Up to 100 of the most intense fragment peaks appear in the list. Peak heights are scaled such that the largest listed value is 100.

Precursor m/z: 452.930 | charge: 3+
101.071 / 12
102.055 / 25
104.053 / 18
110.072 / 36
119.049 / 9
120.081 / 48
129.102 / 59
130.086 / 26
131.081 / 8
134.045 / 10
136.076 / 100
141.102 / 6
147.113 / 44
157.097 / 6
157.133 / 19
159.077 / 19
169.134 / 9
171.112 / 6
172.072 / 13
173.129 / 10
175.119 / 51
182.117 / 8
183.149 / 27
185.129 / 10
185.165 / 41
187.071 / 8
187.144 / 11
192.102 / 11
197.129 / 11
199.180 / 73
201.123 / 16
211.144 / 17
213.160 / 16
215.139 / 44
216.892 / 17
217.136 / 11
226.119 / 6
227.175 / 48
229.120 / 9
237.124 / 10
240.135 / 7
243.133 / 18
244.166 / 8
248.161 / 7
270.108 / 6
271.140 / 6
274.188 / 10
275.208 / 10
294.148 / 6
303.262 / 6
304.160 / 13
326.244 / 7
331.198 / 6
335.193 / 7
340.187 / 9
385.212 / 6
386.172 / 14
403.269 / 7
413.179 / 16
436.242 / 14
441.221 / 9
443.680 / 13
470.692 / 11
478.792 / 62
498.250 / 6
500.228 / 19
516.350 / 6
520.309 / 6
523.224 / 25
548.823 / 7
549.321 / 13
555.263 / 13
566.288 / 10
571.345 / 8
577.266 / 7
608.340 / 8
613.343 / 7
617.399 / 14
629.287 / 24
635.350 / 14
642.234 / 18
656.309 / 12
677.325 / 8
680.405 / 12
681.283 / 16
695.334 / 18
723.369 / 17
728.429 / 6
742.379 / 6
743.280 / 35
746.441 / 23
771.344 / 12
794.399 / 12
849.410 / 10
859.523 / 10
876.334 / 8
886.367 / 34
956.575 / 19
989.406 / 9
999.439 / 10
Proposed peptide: IEGTPLETIQKK [0.99]
Modified residues: none
Formula: C60H105N15O20
Calculated mass: 1355.7660 Da
Bonds covered: 9 of 11
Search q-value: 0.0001
Protein: NADH dehydrogenase [ubiquinone] 1 beta subcomplex subunit 3 (NDUFB3, O43676)
Taxon: Homo sapiens
Annotation: imm(Q) 101.071 | imm(E) 102.055 | y1-H2O 129.102 | y1-NH3 130.086 | y1 147.113 | a2 215.139 | b2 243.133 | y2 275.208 | y3 403.269 | y8++ 478.792 | b5 498.250 | y4 516.350 | y9-H2O++ 520.309 | y10-H2O++ 548.823 | y11-H2O++ 613.343 | y5 617.399 | y6-H2O 728.429 | y6 746.441 | y7 859.523 | y8 956.575

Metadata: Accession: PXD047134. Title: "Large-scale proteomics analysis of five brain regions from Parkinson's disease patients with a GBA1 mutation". Taxonomy: Homo sapiens. Sample conditions: material: brain tissue; clinical group: control. Proteolytic enzyme: trypsin. Mass spectrometer: Q Exactive HF. Fragmentation method: HCD.